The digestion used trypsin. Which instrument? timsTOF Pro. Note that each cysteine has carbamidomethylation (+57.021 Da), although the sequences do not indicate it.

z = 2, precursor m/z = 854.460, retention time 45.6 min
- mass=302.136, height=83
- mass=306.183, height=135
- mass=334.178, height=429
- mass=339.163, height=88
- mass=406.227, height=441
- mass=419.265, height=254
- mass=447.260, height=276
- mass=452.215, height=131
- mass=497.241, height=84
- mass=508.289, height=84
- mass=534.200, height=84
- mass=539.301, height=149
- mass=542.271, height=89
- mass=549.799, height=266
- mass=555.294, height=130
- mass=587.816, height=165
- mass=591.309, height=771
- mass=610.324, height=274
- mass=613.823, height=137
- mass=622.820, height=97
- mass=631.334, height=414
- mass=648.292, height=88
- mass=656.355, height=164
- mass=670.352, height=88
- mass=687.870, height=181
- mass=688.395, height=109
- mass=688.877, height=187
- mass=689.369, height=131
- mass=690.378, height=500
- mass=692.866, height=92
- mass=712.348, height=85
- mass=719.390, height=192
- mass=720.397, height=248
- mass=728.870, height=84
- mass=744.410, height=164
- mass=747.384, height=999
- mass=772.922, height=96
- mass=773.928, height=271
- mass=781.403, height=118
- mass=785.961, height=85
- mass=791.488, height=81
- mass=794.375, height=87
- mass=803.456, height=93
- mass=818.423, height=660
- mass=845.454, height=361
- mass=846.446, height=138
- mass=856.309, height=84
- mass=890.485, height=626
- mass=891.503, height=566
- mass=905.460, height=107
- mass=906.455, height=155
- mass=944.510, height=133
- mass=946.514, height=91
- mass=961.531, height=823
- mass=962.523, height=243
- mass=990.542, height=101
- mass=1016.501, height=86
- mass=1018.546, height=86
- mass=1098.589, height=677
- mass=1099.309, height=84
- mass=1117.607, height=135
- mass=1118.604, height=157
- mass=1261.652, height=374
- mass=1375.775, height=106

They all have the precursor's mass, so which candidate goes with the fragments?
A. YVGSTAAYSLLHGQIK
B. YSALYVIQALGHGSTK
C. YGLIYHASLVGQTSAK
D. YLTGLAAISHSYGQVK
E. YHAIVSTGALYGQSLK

(C)
The matched b and y ions number 2 for A, 2 for B, 23 for C, 8 for D and 2 for E.

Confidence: near certain
Marked peaks: {"747.38": "b6+", "961.53": "y10+", "591.31": "y6+", "1098.59": "y11+", "818.42": "b7+", "890.49": "y9+", "690.38": "y7+", "406.23": "y4+", "334.18": "b3+", "631.33": "y12++", "1261.65": "y12+", "845.45": "precursor-H2O++", "447.26": "b4+", "610.32": "b5+", "549.80": "y11++", "419.27": "a4+", "719.39": "a6+", "687.87": "y13++", "587.82": "b11++", "744.41": "y14++", "1118.60": "b10+ 13C", "306.18": "a3+", "1117.61": "b10+", "944.51": "y10-NH3+", "781.40": "b15++", "905.46": "b8+", "990.54": "a9+", "622.82": "y12-NH3++", "772.92": "y15++", "803.46": "y8+", "1018.55": "b9+"}